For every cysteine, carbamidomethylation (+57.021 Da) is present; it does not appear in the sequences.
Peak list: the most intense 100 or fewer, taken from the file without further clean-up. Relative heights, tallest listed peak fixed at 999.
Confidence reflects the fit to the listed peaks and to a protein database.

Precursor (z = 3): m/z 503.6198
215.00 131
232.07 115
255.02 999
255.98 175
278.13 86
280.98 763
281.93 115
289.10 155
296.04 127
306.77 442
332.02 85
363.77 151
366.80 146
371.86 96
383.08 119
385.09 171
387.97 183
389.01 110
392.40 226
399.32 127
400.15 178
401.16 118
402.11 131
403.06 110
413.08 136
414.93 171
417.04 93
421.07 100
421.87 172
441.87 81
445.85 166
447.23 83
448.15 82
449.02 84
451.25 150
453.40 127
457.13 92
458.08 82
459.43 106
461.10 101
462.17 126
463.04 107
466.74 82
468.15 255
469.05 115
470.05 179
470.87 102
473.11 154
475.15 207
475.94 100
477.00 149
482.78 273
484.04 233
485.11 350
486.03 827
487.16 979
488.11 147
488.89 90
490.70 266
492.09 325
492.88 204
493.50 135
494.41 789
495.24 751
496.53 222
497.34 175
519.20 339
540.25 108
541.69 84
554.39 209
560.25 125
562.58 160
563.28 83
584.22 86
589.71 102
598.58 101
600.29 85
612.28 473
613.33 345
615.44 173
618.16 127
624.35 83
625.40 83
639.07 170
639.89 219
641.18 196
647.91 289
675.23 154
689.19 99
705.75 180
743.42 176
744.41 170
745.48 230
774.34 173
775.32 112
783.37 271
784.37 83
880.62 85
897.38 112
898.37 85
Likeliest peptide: VDVAIDLGNPLLNR 0.99
Mass error: +1.1 ppm
Bonds covered: 5 of 13
Neutral mass: 1507.838 Da
Order not shown by the fragments: V1-D2, A4-N9, P10-L11, N13-R14
Assignments: 289.10 is y2 | 402.11 is y3 | 612.28 is y5 | 306.77 is y5++ | 598.58 is y11++ | 647.91 is y12++ | 215.00 is b2 | 897.38 is b9 | 363.77 is b7++ or y6++ | 392.40 is y7++ or b8++ | 783.37 is y7 or b8

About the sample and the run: The peptides result from digestion with trypsin. Fragmented using CID. Fragment m/z values are accurate only to about 0.5.